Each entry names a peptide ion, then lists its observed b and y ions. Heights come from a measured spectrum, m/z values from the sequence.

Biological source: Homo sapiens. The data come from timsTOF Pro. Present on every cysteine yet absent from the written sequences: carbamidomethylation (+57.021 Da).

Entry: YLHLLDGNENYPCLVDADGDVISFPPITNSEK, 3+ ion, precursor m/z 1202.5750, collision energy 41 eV
-----
276.155 <559> = y2+
363.187 <252> = y3+
578.278 <999> = y5+
788.415 <322> = y7+
795.356 <944> = b13++
885.468 <904> = y8+
958.946 <810> = b16++
1119.568 <889> = y10+
1232.652 <440> = y11+
-----

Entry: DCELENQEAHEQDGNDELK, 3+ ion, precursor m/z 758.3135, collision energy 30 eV
-----
276.065 <542> = b2+
389.239 <243> = y3+
405.107 <274> = b3+
518.192 <664> = b4+
592.763 <502> = y10++
628.281 <461> = y11++
647.234 <406> = b5+
675.331 <304> = y6+
692.802 <542> = y12++
742.291 <801> = b12++
756.832 <563> = y13++
761.277 <198> = b6+
790.358 <249> = y7+
799.805 <401> = b13++
813.853 <893> = y14++
878.374 <902> = y15++
889.336 <213> = b7+
918.416 <142> = y8+
934.917 <238> = y16++
999.438 <999> = y17++
1047.459 <218> = y9+
-----

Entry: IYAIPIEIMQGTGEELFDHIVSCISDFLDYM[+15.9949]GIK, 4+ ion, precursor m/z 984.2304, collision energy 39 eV
-----
277.155 <390> = b2+
348.192 <999> = b3+
461.276 <367> = b4+
659.323 <780> = y11++
742.344 <835> = y6+
800.455 <640> = b7+
1117.523 <601> = y9+
1172.638 <406> = b10+
1204.555 <172> = y10+
-----

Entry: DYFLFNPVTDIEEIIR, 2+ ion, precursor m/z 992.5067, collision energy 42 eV
-----
279.098 <999> = b2+
288.203 <306> = y2+
426.166 <514> = b3+
530.330 <176> = y4+
539.250 <534> = b4+
659.372 <208> = y5+
686.318 <146> = b5+
800.361 <218> = b6+
988.531 <400> = y8+
1184.652 <202> = y10+
1298.695 <257> = y11+
1445.763 <264> = y12+
-----